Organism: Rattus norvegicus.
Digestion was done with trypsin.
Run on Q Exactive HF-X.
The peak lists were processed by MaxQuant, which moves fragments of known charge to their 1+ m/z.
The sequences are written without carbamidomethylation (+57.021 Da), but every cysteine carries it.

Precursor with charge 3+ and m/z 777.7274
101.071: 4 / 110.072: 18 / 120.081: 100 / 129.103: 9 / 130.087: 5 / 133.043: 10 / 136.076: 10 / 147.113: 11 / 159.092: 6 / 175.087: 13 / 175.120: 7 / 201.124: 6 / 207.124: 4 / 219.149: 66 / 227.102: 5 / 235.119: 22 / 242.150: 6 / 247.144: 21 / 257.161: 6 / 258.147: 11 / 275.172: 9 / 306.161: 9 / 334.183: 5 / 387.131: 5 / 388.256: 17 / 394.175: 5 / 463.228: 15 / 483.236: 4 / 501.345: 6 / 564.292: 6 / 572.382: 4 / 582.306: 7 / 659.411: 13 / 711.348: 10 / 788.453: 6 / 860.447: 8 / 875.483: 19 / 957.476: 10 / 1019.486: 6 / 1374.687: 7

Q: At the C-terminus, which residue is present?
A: K (lysine).

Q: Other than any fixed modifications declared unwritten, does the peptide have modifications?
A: No modifications to list.

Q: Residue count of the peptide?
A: The peptide is 20 residues long.

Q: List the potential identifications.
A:
* FVFTPHVEPECLSESAILQK (prob. 99%)

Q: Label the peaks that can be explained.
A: 101.071 is immonium Q; 110.072 is immonium H; 120.081 is immonium F; 129.103 is y1-H2O; 130.087 is y1-NH3; 133.043 is immonium C(cam); 147.113 is y1; 201.124 is internal LS; 207.124 is internal PH-CO; 219.149 is a2; 227.102 is internal EP; 235.119 is internal PH; 242.150 is internal LQ; 247.144 is b2; 257.161 is y2-H2O; 258.147 is y2-NH3; 275.172 is y2; 387.131 is internal PEC; 388.256 is y3; 463.228 is internal PHVE; 483.236 is internal FTPH; 501.345 is y4; 572.382 is y5; 659.411 is y6; 788.453 is y7; 875.483 is y8; 957.476 is b8; 1374.687 is y12

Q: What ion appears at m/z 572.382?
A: The identity of the m/z 572.382 peak is y5: the last 5 residues (AILQK), charge 1+.

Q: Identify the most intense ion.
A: That peak, m/z 120.081, is immonium F: the immonium ion of phenylalanine.

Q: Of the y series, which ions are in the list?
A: y1, y2, y3, y4, y5, y6, y7, y8 and y12.